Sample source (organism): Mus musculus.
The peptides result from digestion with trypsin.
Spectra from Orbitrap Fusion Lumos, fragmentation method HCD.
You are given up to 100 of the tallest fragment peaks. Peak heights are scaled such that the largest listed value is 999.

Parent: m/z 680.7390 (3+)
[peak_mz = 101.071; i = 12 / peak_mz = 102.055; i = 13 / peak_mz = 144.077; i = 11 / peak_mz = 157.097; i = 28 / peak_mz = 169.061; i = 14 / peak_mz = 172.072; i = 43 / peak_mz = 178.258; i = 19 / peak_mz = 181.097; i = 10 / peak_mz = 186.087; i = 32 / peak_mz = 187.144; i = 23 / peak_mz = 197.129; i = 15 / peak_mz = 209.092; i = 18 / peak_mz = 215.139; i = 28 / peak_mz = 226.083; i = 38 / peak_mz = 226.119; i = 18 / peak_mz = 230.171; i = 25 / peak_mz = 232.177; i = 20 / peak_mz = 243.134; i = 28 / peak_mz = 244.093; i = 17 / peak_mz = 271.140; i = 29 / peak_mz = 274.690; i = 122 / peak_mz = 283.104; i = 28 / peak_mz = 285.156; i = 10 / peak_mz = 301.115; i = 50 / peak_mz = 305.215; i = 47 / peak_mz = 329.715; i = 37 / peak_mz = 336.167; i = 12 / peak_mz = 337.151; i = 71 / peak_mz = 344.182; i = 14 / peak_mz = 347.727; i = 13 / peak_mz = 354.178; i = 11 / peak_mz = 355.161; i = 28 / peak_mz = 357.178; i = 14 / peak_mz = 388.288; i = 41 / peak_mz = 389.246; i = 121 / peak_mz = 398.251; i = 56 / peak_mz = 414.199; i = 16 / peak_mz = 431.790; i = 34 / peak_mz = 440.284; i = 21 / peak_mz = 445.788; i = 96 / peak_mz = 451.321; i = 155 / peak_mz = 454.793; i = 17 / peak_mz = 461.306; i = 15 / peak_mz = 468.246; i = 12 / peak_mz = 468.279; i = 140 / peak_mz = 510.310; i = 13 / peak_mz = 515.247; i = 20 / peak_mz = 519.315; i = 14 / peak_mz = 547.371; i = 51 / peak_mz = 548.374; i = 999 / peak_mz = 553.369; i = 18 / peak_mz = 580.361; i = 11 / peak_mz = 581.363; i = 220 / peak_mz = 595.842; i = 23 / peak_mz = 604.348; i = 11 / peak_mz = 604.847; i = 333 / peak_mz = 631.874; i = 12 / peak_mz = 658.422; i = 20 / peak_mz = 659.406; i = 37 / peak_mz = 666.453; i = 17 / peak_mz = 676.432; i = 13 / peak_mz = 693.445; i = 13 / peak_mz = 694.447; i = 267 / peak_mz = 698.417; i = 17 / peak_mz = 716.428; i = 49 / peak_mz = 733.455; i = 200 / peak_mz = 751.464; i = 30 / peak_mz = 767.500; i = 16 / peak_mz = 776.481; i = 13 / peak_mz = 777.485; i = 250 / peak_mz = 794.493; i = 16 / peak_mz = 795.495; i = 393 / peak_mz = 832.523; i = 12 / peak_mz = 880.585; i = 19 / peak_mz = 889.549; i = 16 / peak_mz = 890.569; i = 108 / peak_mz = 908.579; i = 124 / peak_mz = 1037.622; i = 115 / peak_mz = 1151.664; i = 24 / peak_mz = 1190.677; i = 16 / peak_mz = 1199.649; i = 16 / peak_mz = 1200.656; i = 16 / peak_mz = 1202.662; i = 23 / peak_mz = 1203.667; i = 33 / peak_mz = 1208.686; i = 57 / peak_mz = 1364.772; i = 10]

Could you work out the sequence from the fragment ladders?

Precursor m/z 680.7390, charge 3+, neutral mass 2039.195 Da.

We read the y series from the C-terminus, starting from water plus a proton (19.018):
y1 451.321: +432.303 = K(+304.21)
y2 548.374: +97.053 = P
y3 676.432: +128.058 = Q
y4 733.455: +57.023 = G
y5 832.523: +99.068 = V
y6 889.549: +57.026 = G
From the last y ion to the intact peptide (MH+): 1150.65 = a gap of unknown composition

The b ladder begins at 1.007 (a proton) and is read from the N-terminus:
b1 468.279: +467.272 = Y with the terminal +304.21
b2 581.363: +113.084 = L/I
b3 694.447: +113.084 = L/I
b4 795.495: +101.048 = T
b5 908.579: +113.084 = L/I
b6 1037.622: +129.043 = E
b7 1151.664: +114.042 = N
b8 1208.686: +57.022 = G
b 1364.772: +156.086 = a gap that could be R, or G + V
From the last b ion to the whole peptide (MH+, less water): 657.42 = a gap of unknown composition

The spectrum is assigned to (tmtpro)-YILTIENGVGQPK(tmtpro), calculated mass 2039.191 Da. The steps do not tell L from I, so the letters chosen there are not shown by the ladders.

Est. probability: 99%
Explained peaks: {"Imm-Q": 101.071, "Imm-E": 102.055, "internal NG-CO": 144.077, "internal GV": 157.097, "internal NG": 172.072, "internal GQ": 186.087, "internal LT-CO": 187.144, "internal LT-H2O": 197.129, "internal LT": 215.139, "internal EN-H2O": 226.083, "internal QP": 226.119, "internal IE": 243.134, "internal EN": 244.093, "internal NGV": 271.140, "y2^2+": 274.690, "internal ENG-H2O": 283.104, "internal VGQ": 285.156, "internal ENG": 301.115, "tag ion": 305.215, "internal TIE": 344.182, "internal IEN": 357.178, "internal IENG": 414.199, "a1": 440.284, "y1": 451.321, "b1": 468.279, "y2": 548.374, "a2": 553.369, "b2": 581.363, "y3-H2O": 658.422, "y3-NH3": 659.406, "a3": 666.453, "y3": 676.432, "b3": 694.447, "y4-NH3": 716.428, "y4": 733.455, "a4": 767.500, "b4-H2O": 777.485, "b4": 795.495, "y5": 832.523, "a5": 880.585, "y6": 889.549, "b5-H2O": 890.569, "b5": 908.579, "b6": 1037.622, "b7": 1151.664, "b8-H2O": 1190.677, "b8": 1208.686, "b10": 1364.772}